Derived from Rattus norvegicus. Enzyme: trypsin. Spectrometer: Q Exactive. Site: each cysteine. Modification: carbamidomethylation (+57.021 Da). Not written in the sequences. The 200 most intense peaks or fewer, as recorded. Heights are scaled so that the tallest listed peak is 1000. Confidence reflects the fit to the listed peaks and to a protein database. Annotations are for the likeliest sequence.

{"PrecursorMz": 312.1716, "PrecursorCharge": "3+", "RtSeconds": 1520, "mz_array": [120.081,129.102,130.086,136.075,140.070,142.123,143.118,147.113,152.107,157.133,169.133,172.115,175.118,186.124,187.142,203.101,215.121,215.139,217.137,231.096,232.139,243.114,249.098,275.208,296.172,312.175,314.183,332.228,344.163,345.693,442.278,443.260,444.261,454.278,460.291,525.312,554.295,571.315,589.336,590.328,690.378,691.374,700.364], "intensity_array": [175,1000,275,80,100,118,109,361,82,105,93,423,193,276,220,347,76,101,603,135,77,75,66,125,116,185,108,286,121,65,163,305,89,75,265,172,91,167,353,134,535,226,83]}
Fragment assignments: 147.113 y1 +K, 275.208 y2 +K, 332.228 y3 +G, 460.291 y4 +Q, 589.336 y5 +E, 690.378 y6 +T, 345.693 y6++, 129.102 y1-H2O, 130.086 y1-NH3, 442.278 y4-H2O, 443.260 y4-NH3, 571.315 y5-H2O, 217.137 a2, 312.175 parent+++, 186.124 int. GK, 187.142 int. LT-CO, 203.101 int. TE-CO, 215.139 int. LT, 231.096 int. TE, 314.183 int. QGK, 444.261 y4-NH3 M+1
Best candidate: MLTEQGKK [very high, 99%]
Elemental formula: C39H71N11O13S | Error: -2.5 ppm | Matched intensity: 68% | Backbone bonds with an ion: 6 of 7 | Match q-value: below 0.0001 | From protein: proton-translocating NAD(P)(+) transhydrogenase (Nnt, A0A8I6A0P0) | Protein positions: 1005-1012